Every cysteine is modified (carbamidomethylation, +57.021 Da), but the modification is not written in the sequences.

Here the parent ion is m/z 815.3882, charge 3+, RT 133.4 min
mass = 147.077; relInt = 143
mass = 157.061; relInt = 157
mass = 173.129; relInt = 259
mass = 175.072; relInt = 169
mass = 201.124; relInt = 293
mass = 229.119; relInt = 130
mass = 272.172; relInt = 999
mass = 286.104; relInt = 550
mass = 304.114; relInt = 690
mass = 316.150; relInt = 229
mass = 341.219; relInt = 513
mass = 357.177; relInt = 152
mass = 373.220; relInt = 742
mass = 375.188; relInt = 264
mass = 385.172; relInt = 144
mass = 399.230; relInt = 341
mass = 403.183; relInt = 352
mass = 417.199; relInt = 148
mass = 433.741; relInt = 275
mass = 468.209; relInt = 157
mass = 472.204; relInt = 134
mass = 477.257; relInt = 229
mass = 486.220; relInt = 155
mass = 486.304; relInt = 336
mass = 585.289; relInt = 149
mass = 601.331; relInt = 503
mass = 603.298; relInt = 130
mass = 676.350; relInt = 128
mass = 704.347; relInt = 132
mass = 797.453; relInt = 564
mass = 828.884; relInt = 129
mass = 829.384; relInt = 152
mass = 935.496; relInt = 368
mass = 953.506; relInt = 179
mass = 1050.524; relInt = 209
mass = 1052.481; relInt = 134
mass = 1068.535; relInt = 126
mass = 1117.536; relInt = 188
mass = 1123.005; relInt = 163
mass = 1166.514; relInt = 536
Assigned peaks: y2 (272.17) | y3 (373.22) | y4 (486.30) | y5 (601.33) | y7 (797.45) | y7^2 (399.23) | y10 (1166.51) | b2 (175.07) | b3 (304.11) | b4 (403.18) | b6 (603.30) | b7 (704.35) | y8-H3PO4^2 (433.74) | y9-H3PO4 (953.51) | y9-H3PO4^2 (477.26) | y10-H3PO4 (1068.54) | b2-H2O (157.06) | b3-H2O (286.10) | b4-H2O (385.17) | b5-H2O (472.20) | b6-H2O (585.29) | a2 (147.08) | a4 (375.19) | a7 (676.35) | internal SL-CO (173.13) | internal SL (201.12) | internal EV (229.12) | internal SEV (316.15) | internal TSLD (417.20)
Top candidate: SSEVSLTSSVTSLDSS[Phospho]PVDLTPR
Probability correct: 0.95
Modified residues: phosphorylation on S16
Share of listed intensity explained: 80%
From protein: 5'-AMP-activated protein kinase catalytic subunit alpha-1 (PRKAA1, Q13131)
Observed mass: 2443.143 Da
Order not shown by the fragments: S5-L6, S8-L13, D14-S16, P17-V18, P22-R23

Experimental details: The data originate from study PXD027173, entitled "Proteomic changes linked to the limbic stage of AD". Organism of origin: Homo sapiens. Sample details: material: brain tissue, entorhinal cortex; clinical group: Alzheimer's disease (Braak stage III-IV); extract: Fe(III)-IMAC phosphopeptide enrichment. Proteins were proteolysed with trypsin. Fragmentation was carried out by HCD, with Q Exactive HF as the instrument.